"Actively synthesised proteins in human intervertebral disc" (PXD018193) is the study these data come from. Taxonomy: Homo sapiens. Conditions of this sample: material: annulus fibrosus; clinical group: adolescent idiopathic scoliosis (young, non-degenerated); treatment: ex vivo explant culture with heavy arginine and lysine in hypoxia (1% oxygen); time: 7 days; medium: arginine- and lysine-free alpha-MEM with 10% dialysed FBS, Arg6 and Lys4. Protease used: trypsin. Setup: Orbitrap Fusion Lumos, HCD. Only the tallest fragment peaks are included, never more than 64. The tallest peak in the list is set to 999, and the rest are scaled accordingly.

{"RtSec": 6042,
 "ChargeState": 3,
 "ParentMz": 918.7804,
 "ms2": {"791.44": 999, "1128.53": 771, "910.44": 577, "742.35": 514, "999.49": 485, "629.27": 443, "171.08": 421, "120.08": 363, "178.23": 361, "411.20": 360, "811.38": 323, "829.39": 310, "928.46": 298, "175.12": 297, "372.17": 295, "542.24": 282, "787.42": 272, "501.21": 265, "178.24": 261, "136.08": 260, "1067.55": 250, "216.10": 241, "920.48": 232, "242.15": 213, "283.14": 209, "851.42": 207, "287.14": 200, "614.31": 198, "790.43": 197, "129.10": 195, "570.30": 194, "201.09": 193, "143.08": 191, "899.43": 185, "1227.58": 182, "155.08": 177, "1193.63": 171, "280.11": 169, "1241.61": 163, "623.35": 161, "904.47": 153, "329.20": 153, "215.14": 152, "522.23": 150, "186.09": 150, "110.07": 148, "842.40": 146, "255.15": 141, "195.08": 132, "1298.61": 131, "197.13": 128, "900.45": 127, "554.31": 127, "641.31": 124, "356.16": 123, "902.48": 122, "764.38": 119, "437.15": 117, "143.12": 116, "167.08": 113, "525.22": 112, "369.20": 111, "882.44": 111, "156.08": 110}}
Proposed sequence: AYHEQLSVAEITNAC[Carbamidomethyl]FEPANQMVK[Label:2H(4)]
Probability correct: 99%
Competing matches: none close
PTMs: carbamidomethylation on C15 and a SILAC label on K24
Molecular formula: C119H180[2H]4N32O39S2
Calculated mass: 2753.3091 Da
Mass error: +3.7 ppm
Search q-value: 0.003
Measured neutral mass: 2753.319 Da
Order taken from the database: A1-H3, T12-N13, P18-A19, N20-K24
Fragment ions: 623.35 y5 | 791.44 y7 | 920.48 y8 | 1067.55 y9 | 1227.58 y10 | 1298.61 y11 | 372.17 b3 | 501.21 b4 | 629.27 b5 | 742.35 b6 | 829.39 b7 | 928.46 b8 | 999.49 b9 | 1128.53 b10 | 1241.61 b11 | 764.38 b14 2+ | 902.48 y8-H2O | 811.38 b7-H2O | 910.44 b8-H2O | 186.09 internal NA | 197.13 internal IT-H2O | 201.09 internal AE | 215.14 internal IT | 216.10 internal TN | 242.15 internal QL | 283.14 internal PAN | 287.14 internal TNA | 411.20 internal PANQ | 437.15 internal C[Carbamidomethyl]FE | 542.24 internal PANQM | 641.31 internal PANQMV | 110.07 imm H | 120.08 imm F | 136.08 imm Y